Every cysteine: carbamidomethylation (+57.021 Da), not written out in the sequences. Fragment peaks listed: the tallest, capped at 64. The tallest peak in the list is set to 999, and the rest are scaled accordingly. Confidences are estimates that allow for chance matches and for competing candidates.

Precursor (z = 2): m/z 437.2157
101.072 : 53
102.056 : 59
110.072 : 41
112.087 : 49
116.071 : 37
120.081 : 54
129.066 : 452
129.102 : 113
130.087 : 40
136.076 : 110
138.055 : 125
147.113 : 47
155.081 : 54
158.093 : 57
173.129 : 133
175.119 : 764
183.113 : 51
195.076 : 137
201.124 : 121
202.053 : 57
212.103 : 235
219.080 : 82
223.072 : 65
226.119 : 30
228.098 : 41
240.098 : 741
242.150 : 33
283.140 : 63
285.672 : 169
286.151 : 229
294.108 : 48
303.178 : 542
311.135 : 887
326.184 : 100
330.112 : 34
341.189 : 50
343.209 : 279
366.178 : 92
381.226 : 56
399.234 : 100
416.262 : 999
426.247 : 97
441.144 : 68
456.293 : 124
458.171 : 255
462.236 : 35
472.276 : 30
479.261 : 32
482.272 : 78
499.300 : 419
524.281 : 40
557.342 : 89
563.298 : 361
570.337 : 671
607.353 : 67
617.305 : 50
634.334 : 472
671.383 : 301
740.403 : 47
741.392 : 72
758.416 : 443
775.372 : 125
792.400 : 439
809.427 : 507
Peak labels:
m/z 175.119: y1
m/z 303.178: y2
m/z 416.262: y3
m/z 563.298: y4
m/z 634.334: y5
m/z 240.098: b2
m/z 311.135: b3
m/z 458.171: b4
m/z 158.093: y1-17
m/z 286.151: y2-17
m/z 399.234: y3-17
m/z 499.300: y4-64
m/z 570.337: y5-64
m/z 617.305: y5-17
m/z 223.072: b2-17
m/z 294.108: b3-17
m/z 441.144: b4-17
m/z 212.103: a2
m/z 283.140: a3
m/z 219.080: AM[Oxidation] internal
m/z 242.150: LQ internal
m/z 101.072: Q immonium
m/z 112.087: R-17 immonium
Assignment: [Gln->pyro-Glu]-QQAM[Oxidation]LQR
Estimated probability: 99%
Elemental formula: C35H60N12O12S; Error: -0.7 ppm; Protein match: Cilia- and flagella-associated protein 36 (Tb10.70.1130, Q38B23); Position in protein: 239-245; Residues the ladder does not order: Q1-Q2

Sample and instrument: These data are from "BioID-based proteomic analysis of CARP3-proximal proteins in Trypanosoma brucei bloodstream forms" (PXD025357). Taxon: Trypanosoma brucei. Experimental condition: material: cells; time: bloodstream form. Enzyme: trypsin. Tandem mass spectra were obtained on Q Exactive. Note that fragments of known charge are reported as if singly charged.